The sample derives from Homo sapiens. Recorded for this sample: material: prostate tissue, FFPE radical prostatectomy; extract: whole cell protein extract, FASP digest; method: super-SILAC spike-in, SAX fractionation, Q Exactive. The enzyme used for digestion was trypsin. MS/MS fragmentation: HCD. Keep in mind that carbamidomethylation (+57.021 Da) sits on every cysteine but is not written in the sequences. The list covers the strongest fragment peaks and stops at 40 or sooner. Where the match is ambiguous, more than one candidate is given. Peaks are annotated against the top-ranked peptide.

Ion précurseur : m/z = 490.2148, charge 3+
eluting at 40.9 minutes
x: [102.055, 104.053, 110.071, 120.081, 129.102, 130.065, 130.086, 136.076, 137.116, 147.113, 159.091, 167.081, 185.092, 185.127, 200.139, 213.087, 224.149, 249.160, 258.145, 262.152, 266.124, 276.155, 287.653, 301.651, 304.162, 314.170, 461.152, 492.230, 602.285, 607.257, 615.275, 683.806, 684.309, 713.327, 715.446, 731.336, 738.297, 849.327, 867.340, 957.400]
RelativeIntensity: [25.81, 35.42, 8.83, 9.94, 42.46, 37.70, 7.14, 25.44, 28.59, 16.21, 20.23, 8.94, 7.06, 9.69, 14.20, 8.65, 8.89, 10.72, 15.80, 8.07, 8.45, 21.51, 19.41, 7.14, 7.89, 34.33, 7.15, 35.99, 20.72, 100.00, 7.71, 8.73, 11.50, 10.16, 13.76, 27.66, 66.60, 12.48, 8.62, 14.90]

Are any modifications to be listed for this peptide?
Yes, the peptide carries deamidation on N8.

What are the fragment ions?
147.113: y1 +K, 276.155: y2 +E, 492.230: y4 +SE, 607.257: y5 +N(deam), 738.297: y6 +M, 867.340: y7 +E, 200.139: b2 +AK, 301.651: b5++ +ESW, 731.336: b6 +E, 129.102: y1-H2O, 130.086: y1-NH3, 258.145: y2-H2O, 849.327: y7-H2O, 713.327: b6-H2O, 461.152: int N(deam)SEE, 102.055: immonium E, 104.053: immonium M, 159.091: immonium W

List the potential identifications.
AKESWEMN(deam)SEEK, probability 0.99

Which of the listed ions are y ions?
y1, y2, y4, y5, y6 and y7.

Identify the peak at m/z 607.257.
Identity of m/z 607.257: y5 - the last 5 residues (NSEEK), charge 1+.

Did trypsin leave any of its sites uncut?
Yes, 1: after K2.

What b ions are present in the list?
b2, b5 and b6.